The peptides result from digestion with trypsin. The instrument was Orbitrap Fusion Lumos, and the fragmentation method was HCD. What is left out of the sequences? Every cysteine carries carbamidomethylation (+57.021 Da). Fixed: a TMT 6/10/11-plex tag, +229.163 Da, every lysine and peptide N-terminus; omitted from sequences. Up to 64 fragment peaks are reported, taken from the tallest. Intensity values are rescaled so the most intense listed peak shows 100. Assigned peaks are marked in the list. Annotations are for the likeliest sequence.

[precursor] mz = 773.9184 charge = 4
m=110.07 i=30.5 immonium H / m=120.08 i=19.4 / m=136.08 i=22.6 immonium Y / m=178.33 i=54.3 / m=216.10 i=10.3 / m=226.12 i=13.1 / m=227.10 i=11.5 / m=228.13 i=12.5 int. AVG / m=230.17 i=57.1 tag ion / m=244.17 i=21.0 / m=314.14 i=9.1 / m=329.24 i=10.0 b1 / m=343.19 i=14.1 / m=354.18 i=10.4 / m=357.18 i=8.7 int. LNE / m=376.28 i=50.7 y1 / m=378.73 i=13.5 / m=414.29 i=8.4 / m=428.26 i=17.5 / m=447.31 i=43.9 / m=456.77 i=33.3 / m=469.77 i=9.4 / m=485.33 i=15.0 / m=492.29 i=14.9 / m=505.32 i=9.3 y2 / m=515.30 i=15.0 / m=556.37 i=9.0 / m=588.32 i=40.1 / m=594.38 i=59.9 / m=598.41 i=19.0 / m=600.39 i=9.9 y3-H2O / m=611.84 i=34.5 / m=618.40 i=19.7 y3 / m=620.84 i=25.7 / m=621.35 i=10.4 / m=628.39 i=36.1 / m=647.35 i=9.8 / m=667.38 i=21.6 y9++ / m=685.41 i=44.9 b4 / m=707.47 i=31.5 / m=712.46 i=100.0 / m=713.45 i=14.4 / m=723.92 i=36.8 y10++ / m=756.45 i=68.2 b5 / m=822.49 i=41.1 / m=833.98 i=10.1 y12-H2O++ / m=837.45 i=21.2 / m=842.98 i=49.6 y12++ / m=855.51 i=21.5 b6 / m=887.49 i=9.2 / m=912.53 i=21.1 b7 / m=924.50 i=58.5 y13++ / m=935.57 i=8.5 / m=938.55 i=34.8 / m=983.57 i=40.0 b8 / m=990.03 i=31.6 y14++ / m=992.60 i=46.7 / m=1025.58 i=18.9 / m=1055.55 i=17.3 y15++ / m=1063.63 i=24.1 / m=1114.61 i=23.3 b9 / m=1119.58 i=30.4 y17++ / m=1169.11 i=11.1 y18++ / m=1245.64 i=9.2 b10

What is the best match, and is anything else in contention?
VLNEAVGAMMYHTITLTREDLEK
Est. probability: 99%

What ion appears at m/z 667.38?
m/z 667.38 = y9++; the last 9 residues (TLTREDLEK), charge 2+.

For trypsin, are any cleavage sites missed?
Missed after R18; count 1.

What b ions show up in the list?
b1, b4, b5, b6, b7, b8, b9 and b10.